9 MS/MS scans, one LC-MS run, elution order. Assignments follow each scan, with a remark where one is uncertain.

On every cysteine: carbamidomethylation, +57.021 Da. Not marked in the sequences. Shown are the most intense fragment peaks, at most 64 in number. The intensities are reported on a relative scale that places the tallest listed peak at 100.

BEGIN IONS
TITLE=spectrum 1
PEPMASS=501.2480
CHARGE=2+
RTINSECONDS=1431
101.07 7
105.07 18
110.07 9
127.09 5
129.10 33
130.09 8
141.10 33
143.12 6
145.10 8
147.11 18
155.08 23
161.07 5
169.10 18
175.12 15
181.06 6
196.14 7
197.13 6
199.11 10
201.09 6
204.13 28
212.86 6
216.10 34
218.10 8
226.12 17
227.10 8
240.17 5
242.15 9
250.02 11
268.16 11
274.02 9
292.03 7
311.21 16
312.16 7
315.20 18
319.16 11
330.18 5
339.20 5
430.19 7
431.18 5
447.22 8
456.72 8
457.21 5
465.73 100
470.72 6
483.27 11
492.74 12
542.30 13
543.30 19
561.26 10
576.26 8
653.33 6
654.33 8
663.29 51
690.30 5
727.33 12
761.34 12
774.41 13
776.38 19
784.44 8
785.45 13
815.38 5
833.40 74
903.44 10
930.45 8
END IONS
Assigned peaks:
  465.73 y(9)++
  833.40 y(8)
  663.29 y(6)
  129.10 y(1)-H2O
  141.10 a(2)
  204.13 y(2)
  155.08 PG internal
  776.38 y(7)
  169.10 b(2)
  147.11 y(1)
  226.12 b(3)
  311.21 a(4)
  492.74 precursor-NH3++
  268.16 PGL internal
  319.16 y(3)
  930.45 y(9)
  447.22 y(4)
  456.72 y(9)-H2O++
  576.26 y(5)
  130.09 y(1)-NH3
  101.07 imm(Q)
  430.19 y(4)-NH3
  457.21 y(9)-NH3++
  815.38 y(8)-H2O
  339.20 b(4)
  127.09 PG-CO internal
Match: APGLSEQN[Deamidated]GK
Confidence in the match: 99%
Bonds covered: 9 of 9
Stretches of unproven order: none

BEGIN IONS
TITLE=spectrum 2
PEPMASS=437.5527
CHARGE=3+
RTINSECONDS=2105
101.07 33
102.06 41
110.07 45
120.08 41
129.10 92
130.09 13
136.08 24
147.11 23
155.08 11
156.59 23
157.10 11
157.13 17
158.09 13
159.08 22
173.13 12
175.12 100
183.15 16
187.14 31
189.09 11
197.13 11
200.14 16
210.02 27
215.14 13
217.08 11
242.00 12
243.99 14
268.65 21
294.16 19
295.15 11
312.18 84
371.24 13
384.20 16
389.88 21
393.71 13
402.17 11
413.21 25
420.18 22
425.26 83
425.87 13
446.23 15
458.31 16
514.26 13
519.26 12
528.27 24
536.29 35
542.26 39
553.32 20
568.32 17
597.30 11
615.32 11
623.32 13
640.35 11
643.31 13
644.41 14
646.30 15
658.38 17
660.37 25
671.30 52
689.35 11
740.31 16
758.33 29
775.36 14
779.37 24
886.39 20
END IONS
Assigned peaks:
  175.12 y(1)
  312.18 y(2)
  425.26 y(3)
  671.30 b(5)
  110.07 imm(H)
  102.06 imm(E)
  542.26 b(4)
  536.29 y(4)-NH3
  101.07 imm(Q)
  758.33 b(6)
  413.21 b(3)
  528.27 LREE internal
  156.59 y(2)++
  389.88 y(9)+++
  268.65 y(4)-NH3++
  553.32 y(4)
  886.39 b(7)
  740.31 b(6)-H2O
  514.26 a(4)
  158.09 y(1)-NH3
  643.31 a(5)
  623.32 y(5)-NH3
  519.26 y(8)-NH3++
  295.15 y(2)-NH3
  640.35 y(5)
  157.10 y(2)++ isotope
  189.09 ES-CO internal
  217.08 ES internal
Match: [Formyl]-DLREESQLHR
Confidence in the match: 85%
Bonds covered: 8 of 9
Stretches of unproven order: L2-R3

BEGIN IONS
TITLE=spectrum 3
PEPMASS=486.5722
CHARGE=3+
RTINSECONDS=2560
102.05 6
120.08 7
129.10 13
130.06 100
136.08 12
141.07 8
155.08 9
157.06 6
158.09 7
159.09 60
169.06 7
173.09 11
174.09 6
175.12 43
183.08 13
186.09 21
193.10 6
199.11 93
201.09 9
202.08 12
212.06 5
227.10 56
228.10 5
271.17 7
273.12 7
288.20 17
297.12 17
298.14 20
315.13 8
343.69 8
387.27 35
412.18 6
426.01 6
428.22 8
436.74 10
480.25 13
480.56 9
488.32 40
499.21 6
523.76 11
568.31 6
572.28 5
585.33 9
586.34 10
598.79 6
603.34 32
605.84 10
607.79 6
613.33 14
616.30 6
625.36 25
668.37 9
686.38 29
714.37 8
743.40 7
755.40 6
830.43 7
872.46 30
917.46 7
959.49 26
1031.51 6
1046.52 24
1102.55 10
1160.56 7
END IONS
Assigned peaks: nothing assigned
Match: not identified

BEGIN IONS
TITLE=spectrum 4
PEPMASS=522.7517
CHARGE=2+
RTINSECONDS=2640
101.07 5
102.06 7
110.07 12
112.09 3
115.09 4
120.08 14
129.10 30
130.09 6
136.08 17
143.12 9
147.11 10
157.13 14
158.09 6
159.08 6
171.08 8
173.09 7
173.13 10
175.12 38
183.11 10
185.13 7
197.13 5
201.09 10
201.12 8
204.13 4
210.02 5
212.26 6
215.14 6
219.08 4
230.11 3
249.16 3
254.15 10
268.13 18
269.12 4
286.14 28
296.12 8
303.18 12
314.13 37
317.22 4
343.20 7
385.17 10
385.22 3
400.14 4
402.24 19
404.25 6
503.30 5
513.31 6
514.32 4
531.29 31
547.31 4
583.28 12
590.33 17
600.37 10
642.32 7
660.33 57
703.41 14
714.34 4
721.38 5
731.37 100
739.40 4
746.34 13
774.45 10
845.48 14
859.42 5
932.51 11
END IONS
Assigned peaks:
  731.37 y(6)
  660.33 y(5)
  175.12 y(1)
  314.13 b(3)
  531.29 y(4)
  286.14 a(3)
  402.24 y(3)
  157.13 LA-CO internal
  303.18 y(2)
  385.17 b(4)
  201.09 AE internal
  296.12 b(3)-H2O
  102.06 imm(E)
  185.13 LA internal
  173.09 AE-CO internal
  642.32 y(5)-H2O
  158.09 y(1)-NH3
  101.07 imm(Q)
  714.34 y(6)-NH3
  112.09 imm(R-NH3)
  385.22 y(3)-NH3
Match: [Formyl]-DGLAEEVQR
Confidence in the match: 85%
Bonds covered: 6 of 8
Stretches of unproven order: D1-L3

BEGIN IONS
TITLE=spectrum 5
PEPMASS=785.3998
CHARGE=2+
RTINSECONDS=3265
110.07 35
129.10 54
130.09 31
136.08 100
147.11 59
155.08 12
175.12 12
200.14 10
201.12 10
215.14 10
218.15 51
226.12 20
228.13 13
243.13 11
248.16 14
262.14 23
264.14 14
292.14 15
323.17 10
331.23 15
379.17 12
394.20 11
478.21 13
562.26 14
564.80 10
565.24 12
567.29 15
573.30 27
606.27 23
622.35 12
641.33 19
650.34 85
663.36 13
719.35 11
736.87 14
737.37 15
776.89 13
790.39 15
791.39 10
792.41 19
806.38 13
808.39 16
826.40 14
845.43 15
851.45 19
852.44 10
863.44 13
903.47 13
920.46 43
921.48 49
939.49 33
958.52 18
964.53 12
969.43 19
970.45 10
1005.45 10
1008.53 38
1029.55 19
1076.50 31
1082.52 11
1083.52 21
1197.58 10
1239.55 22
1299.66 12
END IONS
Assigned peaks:
  136.08 imm(Y)
  650.34 y(13)++
  147.11 y(1)
  129.10 y(1)-H2O
  218.15 y(2)
  1008.53 y(10)
  110.07 imm(H)
  1076.50 b(11)
  130.09 y(1)-NH3
  573.30 y(11)++
  1239.55 b(12)
  641.33 y(13)-H2O++
  331.23 y(3)
  292.14 PGH internal
  562.26 b(5)
  776.89 precursor-NH3++
  622.35 y(6)
  1299.66 y(13)
  155.08 PG internal
  379.17 PGHS internal
  243.13 a(2)
  1005.45 b(10)
  564.80 y(11)-NH3++
  200.14 y(2)-H2O
  201.12 y(2)-NH3
Match: [Formyl]-EIPGHSGEIGAYIAK
Confidence in the match: 85%
Bonds covered: 9 of 14
Stretches of unproven order: E1-I2, P3-G4, S6-I9

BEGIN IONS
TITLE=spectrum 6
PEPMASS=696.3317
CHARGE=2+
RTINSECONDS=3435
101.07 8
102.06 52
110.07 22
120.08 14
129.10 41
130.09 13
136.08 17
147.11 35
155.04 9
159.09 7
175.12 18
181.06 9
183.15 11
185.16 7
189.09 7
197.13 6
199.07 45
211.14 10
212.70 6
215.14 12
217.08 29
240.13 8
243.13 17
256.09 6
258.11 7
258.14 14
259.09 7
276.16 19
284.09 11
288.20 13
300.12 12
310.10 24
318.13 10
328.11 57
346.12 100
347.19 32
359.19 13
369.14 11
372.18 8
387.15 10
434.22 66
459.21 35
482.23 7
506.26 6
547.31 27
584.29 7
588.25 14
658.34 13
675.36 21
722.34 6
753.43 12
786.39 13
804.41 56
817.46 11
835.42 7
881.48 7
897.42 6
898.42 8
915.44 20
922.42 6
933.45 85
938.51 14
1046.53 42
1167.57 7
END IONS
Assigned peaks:
  346.12 b(3)
  933.45 y(8)
  434.22 y(4)
  328.11 b(3)-H2O
  804.41 y(7)
  102.06 a(1)
  199.07 b(2)-H2O
  1046.53 y(9)
  129.10 y(1)-H2O
  147.11 y(1)
  459.21 b(4)
  347.19 y(3)
  217.08 b(2)
  547.31 y(5)
  675.36 y(6)
  915.44 y(8)-H2O
  276.16 y(2)
  243.13 EL internal
  258.14 y(2)-H2O
  588.25 b(5)
  130.09 y(1)-NH3
  786.39 y(7)-H2O
  658.34 y(6)-NH3
  215.14 EL-CO internal
  369.14 EEQ-H2O internal
  387.15 EEQ internal
  318.13 a(3)
  101.07 imm(Q)
  372.18 ELE internal
  258.11 EQ internal
  259.09 EE internal
  189.09 a(2)
Match: [Formyl]-TSELEEQLSAEK
Confidence in the match: 85%
Bonds covered: 10 of 11
Stretches of unproven order: T1-S2

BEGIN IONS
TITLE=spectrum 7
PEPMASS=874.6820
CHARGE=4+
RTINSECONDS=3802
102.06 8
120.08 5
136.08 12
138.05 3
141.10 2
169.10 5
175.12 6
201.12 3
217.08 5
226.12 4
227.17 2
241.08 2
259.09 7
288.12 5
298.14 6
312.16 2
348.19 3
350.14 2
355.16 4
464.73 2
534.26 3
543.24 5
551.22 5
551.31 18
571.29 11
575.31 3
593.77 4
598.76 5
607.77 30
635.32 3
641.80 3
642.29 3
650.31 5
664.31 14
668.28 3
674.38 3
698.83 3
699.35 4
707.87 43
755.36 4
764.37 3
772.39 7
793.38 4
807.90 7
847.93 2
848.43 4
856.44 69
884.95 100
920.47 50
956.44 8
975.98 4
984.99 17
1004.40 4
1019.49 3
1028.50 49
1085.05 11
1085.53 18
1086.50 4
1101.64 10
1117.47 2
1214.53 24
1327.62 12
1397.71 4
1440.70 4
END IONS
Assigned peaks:
  884.95 y(18)++
  856.44 y(17)++
  920.47 y(19)++
  1028.50 y(21)++
  707.87 y(14)++
  607.77 b(11)++
  1214.53 b(11)
  551.31 y(11)++
  984.99 y(20)++
  664.31 b(12)++
  1327.62 b(12)
  136.08 imm(Y)
  571.29 y(17)+++
  1085.05 y(22)++
  102.06 imm(E)
  956.44 b(9)
  259.09 EE internal
  772.39 y(15)++
  807.90 y(16)++
  175.12 y(1)
  298.14 PAE internal
  217.08 SE internal
  543.24 b(10)++
  288.12 N[Deamidated]AT internal
  169.10 PA internal
  598.76 b(11)-H2O++
  793.38 b(8)
  1440.70 b(13)
  848.43 y(17)-NH3++ isotope
  1397.71 y(14)-NH3
  755.36 b(14)-H2O++
  226.12 AGP internal
  975.98 y(20)-H2O++
  355.16 EAGP internal
  1019.49 y(21)-H2O++
  201.12 LS internal
  635.32 b(6)
  764.37 b(14)++
  141.10 PA-CO internal
  241.08 EE-H2O internal
  350.14 GYE internal
  227.17 LL internal
  847.93 y(17)-NH3++
Match: LPHN[Deamidated]ATTGYEELLSEAGPAEPTDSSGALQGGLRR
Confidence in the match: 95%
Bonds covered: 16 of 33
Stretches of unproven order: L1-T6, T7-G8, P21-D23, S24-R33

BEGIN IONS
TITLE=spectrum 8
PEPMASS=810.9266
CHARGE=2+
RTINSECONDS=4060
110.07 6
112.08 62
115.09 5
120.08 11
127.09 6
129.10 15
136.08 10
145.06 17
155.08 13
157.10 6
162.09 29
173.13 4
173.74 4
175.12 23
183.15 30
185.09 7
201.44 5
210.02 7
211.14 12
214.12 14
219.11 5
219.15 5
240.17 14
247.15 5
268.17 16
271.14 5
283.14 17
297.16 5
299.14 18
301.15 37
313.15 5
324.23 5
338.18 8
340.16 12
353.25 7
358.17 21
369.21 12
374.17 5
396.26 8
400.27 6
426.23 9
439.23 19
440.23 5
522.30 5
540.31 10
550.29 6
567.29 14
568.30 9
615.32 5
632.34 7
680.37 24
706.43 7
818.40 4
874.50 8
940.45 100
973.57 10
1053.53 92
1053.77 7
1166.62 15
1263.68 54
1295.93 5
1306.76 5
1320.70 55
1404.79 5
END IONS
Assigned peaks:
  940.45 y(7)
  1053.53 y(8)
  1320.70 y(11)
  1263.68 y(10)
  301.15 b(3)
  183.15 PI-CO internal
  680.37 y(5)
  175.12 y(1)
  358.17 b(4)
  439.23 y(3)
  145.06 a(2)
  283.14 b(3)-H2O
  268.17 GPI internal
  1166.62 y(9)
  567.29 y(4)
  155.08 GP internal
  211.14 PI internal
  340.16 b(4)-H2O
  540.31 a(6)
  136.08 imm(Y)
  568.30 b(6)
  396.26 KGPI internal
  338.18 y(2)
  632.34 y(10)++
  550.29 b(6)-H2O
  127.09 GP-CO internal
  324.23 PIL internal
  440.23 y(3) isotope
  374.17 LME internal
Match: [Formyl]-SGKGPILMELQTYR
Confidence in the match: 45%
Alternative assignments: SGK[Formyl]GPILMELQTYR - 40%
These differ only in where the modification sits.

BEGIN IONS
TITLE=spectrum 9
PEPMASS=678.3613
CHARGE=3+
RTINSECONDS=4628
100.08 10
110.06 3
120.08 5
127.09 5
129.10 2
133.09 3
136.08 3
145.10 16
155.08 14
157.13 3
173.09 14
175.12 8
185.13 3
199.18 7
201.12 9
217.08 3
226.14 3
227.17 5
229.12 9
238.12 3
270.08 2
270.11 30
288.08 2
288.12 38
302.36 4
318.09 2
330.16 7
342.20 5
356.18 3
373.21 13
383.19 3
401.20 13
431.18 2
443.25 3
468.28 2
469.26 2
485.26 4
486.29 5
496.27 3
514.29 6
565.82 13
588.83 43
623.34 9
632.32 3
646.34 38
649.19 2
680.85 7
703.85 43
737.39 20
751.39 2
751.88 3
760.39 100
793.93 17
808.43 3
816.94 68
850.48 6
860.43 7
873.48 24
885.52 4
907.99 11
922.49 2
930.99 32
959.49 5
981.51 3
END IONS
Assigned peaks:
  760.39 y(13)++
  816.94 y(14)++
  588.83 y(10)++
  703.85 y(12)++
  288.12 b(3)
  646.34 y(11)++
  930.99 y(16)++
  270.11 b(3)-H2O
  873.48 y(15)++
  145.10 a(2)
  173.09 b(2)
  155.08 b(2)-H2O
  401.20 b(4)
  373.21 y(6)-NH3++
  229.12 DL internal
  201.12 SL internal
  175.12 y(1)
  860.43 y(7)-NH3
  330.16 TDL internal
  199.18 LL-CO internal
  514.29 b(5)
  342.20 DLL internal
  959.49 y(8)-NH3
  120.08 imm(F)
  227.17 LL internal
  486.29 a(5)
  485.26 y(4)-NH3
  383.19 b(4)-H2O
  751.88 y(13)-NH3++
  981.51 y(17)++
  217.08 TD internal
  496.27 b(5)-H2O
  632.32 y(5)-NH3
  808.43 y(14)-NH3++
  443.25 TDLL internal
  751.39 y(13)-H2O++
  431.18 LDDS internal
  318.09 DDS internal
Match: ATDLLLDDSLVS[Formyl]LFGNRR
Confidence in the match: 85%
Bonds covered: 9 of 17
Stretches of unproven order: S9-R17

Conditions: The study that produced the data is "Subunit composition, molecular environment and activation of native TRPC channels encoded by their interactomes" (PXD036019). Species in the dataset: Mus musculus and Rattus norvegicus. Conditions of this sample: material: brain plasma membrane-enriched fraction; genotype: TRPC1 knockout; treatment: affinity purification with anti-TRPC1 antibodies (1A+1B); extract: solubilised in ComplexioLyte CL-91. The proteins had been digested by trypsin.